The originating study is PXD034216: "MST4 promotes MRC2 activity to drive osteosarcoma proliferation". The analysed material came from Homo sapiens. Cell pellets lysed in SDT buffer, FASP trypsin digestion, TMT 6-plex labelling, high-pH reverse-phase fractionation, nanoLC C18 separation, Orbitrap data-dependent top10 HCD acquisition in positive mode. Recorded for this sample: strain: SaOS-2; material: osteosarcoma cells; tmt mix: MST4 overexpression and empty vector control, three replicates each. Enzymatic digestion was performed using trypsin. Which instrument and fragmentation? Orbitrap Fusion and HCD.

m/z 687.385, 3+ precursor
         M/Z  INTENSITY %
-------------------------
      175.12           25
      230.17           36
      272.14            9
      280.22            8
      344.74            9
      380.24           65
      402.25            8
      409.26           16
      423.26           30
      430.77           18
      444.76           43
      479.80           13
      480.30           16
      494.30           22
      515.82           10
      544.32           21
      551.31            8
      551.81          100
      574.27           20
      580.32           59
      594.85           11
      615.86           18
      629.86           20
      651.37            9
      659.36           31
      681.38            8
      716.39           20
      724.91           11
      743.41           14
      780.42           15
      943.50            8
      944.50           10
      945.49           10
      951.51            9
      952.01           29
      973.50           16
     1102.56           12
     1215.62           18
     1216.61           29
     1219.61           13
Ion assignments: y1 +R = 175.12; y3 +LN = 402.25; y6 +NQV = 743.41; y8 +TE = 973.50; y9 +E = 1102.56; y10 +L = 1215.62; b3 2+ +[TMT6plex]-K[TMT6plex]EE = 423.26; b4 2+ +L = 479.80; b5 2+ +E = 544.32; b6 2+ +T = 594.85; b7 2+ +E = 659.36; b8 2+ +N = 716.39; b9 2+ +Q = 780.42; b12 2+ +VLN = 943.50; y2-NH3 = 272.14; precursor-H2O 3+ = 681.38; tag ion = 230.17
Best hit: [TMT6plex]-K[TMT6plex]EELETENQVLNR, 99%
Modified residues: a TMT 6/10/11-plex tag on the N-terminus and a TMT 6/10/11-plex tag on K1
Calculated mass: 2059.1315 Da
Intensity explained: 35%
Cleavages seen: 9 of 12
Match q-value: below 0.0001
Protein's organism: Homo sapiens
Measured neutral mass: 2059.133 Da
Order taken from the database: K1-E3, L11-N12